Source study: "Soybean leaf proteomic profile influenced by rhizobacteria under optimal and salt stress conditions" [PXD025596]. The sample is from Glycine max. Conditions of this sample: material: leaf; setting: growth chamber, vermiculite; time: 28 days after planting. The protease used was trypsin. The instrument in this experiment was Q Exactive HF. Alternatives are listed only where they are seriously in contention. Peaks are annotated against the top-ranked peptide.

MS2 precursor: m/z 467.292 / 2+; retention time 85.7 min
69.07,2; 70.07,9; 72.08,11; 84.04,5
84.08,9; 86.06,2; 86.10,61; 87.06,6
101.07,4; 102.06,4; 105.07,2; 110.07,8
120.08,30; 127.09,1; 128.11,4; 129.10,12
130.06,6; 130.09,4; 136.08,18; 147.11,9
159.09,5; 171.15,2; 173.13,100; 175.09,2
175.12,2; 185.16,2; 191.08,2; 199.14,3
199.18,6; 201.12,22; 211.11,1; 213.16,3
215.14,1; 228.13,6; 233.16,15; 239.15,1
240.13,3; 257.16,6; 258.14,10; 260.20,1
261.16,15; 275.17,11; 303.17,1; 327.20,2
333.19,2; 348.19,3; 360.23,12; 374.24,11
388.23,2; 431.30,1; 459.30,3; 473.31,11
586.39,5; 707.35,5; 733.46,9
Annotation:
V immonium	72.08
Q-NH3 immonium	84.04
K-NH3 immonium	84.08
L/I immonium	86.10
Q immonium	101.07
F immonium	120.08
y1-H2O	129.10
y1-NH3	130.09
y1	147.11
internal VV-CO	171.15
a2	173.13
internal IV-CO	185.16
internal VV	199.14
b2	201.12
internal IV	213.16
internal VQ	228.13
internal IF-CO	233.16
y2-H2O	257.16
y2-NH3	258.14
internal IF	261.16
y2	275.17
internal VVQ	327.20
b3	348.19
internal FIV	360.23
y3	374.24
internal FIVV	459.30
y4	473.31
y5	586.39
y6	733.46
Best candidate: SIFIVVQK
Est. probability: 99%
PTMs: none
Chemical formula: C45H76N10O11
Intensity explained: 80%
Cleavages seen: 6 of 7
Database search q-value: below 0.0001
Neutral mass: 932.569 Da
Order not fixed by the main ion series: S1-I2